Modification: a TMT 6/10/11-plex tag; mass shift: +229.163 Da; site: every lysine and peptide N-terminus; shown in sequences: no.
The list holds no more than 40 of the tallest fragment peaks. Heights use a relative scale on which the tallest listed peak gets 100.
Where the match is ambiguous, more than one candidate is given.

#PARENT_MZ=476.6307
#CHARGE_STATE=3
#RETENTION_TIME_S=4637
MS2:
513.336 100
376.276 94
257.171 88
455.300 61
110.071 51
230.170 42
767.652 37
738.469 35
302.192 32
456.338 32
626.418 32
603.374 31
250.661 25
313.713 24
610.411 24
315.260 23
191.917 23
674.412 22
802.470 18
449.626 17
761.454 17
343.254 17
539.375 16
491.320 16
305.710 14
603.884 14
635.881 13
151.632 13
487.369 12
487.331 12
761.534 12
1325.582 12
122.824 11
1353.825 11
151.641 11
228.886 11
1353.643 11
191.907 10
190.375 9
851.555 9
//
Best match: ILM[+15.9949]AQLHK [high, 99%]
Precursor error: -2.3 ppm
Backbone bonds with an ion: 7 of 7
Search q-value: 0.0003
Neutral mass: 1426.870 Da
Order not shown by the fragments: none
Fragment annotation: 110.071 = H immonium, 230.170 = tag ion, 257.171 = y(2)++, 313.713 = y(3)++, 315.260 = a(1), 343.254 = b(1), 376.276 = y(1), 455.300 = p-CH4SO+++, 456.338 = b(2), 513.336 = y(2), 539.375 = b(3)-CH4SO, 603.374 = b(3), 610.411 = b(4)-CH4SO, 626.418 = y(3), 674.412 = b(4), 738.469 = b(5)-CH4SO, 802.470 = b(5), 851.555 = b(6)-CH4SO

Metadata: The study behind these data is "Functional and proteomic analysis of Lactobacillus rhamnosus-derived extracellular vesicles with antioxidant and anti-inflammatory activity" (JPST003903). The sample is from Lacticaseibacillus rhamnosus. Sample details: strain: BS-Pro-8 (KCTC 15876BP); material: bacterial vesicles (extracellular vesicles and cell-derived vesicles, pooled); method: TMT 6-plex, nano-LC C18, Orbitrap Exploris 480; tmt channels: extracellular vesicles and cell-derived vesicles. Enzyme used for proteolysis: trypsin. How were the ions fragmented? By HCD.